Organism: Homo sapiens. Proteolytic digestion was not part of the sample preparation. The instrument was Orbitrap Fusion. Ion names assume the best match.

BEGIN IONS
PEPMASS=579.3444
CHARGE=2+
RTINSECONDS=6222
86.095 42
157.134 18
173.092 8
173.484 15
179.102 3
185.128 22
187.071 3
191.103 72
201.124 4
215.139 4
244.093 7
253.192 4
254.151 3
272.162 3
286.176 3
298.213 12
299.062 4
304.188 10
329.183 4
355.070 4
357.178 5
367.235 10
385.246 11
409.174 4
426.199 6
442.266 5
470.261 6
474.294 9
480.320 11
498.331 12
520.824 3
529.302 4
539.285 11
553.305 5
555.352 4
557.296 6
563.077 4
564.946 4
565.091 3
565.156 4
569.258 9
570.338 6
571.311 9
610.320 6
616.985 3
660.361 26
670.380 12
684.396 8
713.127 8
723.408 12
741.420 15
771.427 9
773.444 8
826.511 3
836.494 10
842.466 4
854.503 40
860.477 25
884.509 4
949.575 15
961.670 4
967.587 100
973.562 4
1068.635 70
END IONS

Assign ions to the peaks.
y2 +TA = 191.103 | y3 +I = 304.188 | y5 +GL = 474.294 | y7 +GE = 660.361 | y8 +L = 773.444 | y9 +S = 860.477 | y10 +I = 973.562 | b2 +AL = 185.128 | b3 +I = 298.213 | b4 +S = 385.246 | b5 +L = 498.331 | b6 +G = 555.352 | b7 +E = 684.396 | b8 +G = 741.420 | b9 +L = 854.503 | b10 +I = 967.587 | b11 +T = 1068.635 | y2-H2O = 173.092 | y3-H2O = 286.176 | y9-H2O = 842.466 | b4-H2O = 367.235 | b5-H2O = 480.320 | b8-H2O = 723.408 | b9-H2O = 836.494 | b10-H2O = 949.575 | a2 = 157.134 | a9 = 826.511 | precursor-H2O++ = 570.338 | internal-GE = 187.071 | internal-IS = 201.124 | internal-IT = 215.139 | internal-GEG = 244.093 | internal-LGEG = 357.178

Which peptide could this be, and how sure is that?
ALISLGEGLITA, confident

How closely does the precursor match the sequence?
A theoretical m/z of 579.3424 puts the error at +3.4 ppm.